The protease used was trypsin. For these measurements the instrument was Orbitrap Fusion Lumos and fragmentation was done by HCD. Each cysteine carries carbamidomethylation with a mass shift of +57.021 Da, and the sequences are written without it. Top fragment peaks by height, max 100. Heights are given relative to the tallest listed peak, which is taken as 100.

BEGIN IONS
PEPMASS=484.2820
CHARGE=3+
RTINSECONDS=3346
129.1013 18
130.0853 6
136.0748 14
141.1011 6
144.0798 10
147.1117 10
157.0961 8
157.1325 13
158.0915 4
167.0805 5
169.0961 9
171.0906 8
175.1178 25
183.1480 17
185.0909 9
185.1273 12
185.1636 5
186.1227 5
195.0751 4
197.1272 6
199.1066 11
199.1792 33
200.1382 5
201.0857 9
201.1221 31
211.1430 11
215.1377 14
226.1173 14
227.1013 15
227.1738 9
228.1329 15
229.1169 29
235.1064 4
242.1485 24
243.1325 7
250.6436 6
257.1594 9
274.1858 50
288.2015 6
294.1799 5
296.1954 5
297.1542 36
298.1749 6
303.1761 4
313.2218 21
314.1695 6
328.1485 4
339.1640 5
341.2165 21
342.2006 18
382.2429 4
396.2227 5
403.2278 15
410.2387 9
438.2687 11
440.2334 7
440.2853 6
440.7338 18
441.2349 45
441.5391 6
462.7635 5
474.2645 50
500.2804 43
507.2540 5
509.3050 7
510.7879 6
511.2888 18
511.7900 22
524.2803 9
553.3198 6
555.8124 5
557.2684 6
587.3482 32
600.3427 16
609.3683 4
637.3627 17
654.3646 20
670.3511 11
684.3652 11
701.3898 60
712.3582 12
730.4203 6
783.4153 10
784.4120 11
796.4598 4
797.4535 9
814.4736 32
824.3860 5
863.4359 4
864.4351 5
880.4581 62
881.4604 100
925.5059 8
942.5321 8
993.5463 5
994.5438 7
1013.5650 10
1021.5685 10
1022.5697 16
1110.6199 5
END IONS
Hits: {"IAGVPAQINIAEVR": "firm"}
PTMs: none; Monoisotopic mass: 1449.8304 Da; Mass error: -4.3 ppm; Explained intensity: 39%; Backbone bonds with an ion: 12 of 13; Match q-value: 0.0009; Measured neutral mass: 1449.824 Da; Termini: one end was not made by the enzyme; Order not shown by the fragments: I1-A2
Peak labels: 175.1178 (y1), 274.1858 (y2), 403.2278 (y3), 474.2645 (y4), 587.3482 (y5), 294.1799 (y5^2+), 701.3898 (y6), 814.4736 (y7), 942.5321 (y8), 1013.5650 (y9), 1110.6199 (y10), 555.8124 (y10^2+), 185.1273 (b2), 242.1485 (b3), 341.2165 (b4), 438.2687 (b5), 509.3050 (b6), 637.3627 (b7), 158.0915 (y1-NH3), 257.1594 (y2-NH3), 684.3652 (y6-NH3), 796.4598 (y7-H2O), 797.4535 (y7-NH3), 925.5059 (y8-NH3), 462.7635 (y8-H2O^2+), 157.1325 (a2), 313.2218 (a4), 609.3683 (a7), 228.1329 (internal-AGV), 297.1542 (internal-PAQ), 314.1695 (internal-IAE), 396.2227 (internal-VPAQ), 410.2387 (internal-PAQI), 524.2803 (internal-PAQIN)